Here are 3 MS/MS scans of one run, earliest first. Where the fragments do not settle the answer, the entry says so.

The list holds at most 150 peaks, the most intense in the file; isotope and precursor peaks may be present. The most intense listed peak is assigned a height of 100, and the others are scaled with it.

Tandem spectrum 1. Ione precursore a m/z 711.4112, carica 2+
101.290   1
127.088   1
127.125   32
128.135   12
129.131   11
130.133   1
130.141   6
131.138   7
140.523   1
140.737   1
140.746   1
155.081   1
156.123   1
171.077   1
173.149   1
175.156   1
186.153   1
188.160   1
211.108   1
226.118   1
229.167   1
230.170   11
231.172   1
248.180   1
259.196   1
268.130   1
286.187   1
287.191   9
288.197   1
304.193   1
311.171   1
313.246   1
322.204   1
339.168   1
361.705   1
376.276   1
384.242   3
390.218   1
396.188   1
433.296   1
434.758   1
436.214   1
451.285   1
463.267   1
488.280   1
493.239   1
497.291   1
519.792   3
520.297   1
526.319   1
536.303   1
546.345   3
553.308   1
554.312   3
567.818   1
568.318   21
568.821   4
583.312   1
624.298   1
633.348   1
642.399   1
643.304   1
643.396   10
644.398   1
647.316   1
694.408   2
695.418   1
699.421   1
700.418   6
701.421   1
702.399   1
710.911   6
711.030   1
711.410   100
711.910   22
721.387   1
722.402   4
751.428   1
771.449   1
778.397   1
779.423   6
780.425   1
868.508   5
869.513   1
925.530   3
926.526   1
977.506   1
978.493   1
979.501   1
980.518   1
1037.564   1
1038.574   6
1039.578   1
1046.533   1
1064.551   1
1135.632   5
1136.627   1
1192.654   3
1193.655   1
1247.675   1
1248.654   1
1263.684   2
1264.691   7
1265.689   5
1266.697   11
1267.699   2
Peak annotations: nothing assigned
Peptide call: none found

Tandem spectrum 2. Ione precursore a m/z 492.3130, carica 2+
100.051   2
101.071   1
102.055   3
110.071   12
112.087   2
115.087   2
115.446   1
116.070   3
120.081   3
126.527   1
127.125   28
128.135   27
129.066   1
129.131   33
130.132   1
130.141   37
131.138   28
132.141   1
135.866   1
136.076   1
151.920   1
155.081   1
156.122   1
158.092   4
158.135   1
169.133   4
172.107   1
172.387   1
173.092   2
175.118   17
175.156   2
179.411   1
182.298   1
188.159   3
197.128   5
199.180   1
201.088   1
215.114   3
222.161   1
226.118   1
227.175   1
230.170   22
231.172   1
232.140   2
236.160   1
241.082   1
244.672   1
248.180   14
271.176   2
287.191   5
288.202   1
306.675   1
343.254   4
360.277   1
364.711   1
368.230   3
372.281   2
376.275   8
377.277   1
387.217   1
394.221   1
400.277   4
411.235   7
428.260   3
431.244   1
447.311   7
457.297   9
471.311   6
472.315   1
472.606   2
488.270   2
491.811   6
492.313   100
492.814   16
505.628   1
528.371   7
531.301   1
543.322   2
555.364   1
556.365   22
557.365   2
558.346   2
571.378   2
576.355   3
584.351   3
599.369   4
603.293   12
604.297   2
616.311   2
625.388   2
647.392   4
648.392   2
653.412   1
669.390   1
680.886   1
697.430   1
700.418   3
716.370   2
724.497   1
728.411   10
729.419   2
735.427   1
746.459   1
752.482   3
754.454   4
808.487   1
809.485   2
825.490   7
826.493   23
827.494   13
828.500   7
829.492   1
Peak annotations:
175.118 y1
232.140 y2
428.260 y4
584.351 y6
697.430 y7
287.191 b1
400.277 b2
457.297 b3
556.365 b4
653.412 b5
752.482 b6
158.092 y1-NH3
215.114 y2-NH3
411.235 y4-NH3
372.281 a2
528.371 a4
492.313 p++
112.087 immonium R-NH3
230.170 whole tag
127.125 tag reporter
128.135 tag reporter
129.131 tag reporter
130.132 tag reporter
130.141 tag reporter
131.138 tag reporter
132.141 tag reporter isotope
231.172 whole tag isotope
492.814 p++ isotope
557.365 b4 isotope
Peptide call: (+229.16)-GLGVPVGR
Confidence: highly likely

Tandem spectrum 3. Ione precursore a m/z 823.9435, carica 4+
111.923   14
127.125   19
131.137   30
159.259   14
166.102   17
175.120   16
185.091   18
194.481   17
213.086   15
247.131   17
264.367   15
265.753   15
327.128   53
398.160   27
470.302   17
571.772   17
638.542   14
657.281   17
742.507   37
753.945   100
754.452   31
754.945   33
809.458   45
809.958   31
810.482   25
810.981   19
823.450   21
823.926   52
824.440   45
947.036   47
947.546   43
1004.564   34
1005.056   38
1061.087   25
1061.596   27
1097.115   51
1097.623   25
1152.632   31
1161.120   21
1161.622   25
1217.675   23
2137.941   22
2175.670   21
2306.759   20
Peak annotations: nothing assigned
Peptide call: no peptide assigned

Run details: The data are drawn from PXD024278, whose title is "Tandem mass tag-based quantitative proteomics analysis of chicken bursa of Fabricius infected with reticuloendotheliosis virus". This sample is of Gallus gallus origin. Sample details: strain: specific-pathogen-free chicken; material: bursa of Fabricius; fraction: 5. The protease here was trypsin. The mass spectrometer used was Q Exactive Plus, with HCD as the fragmentation method.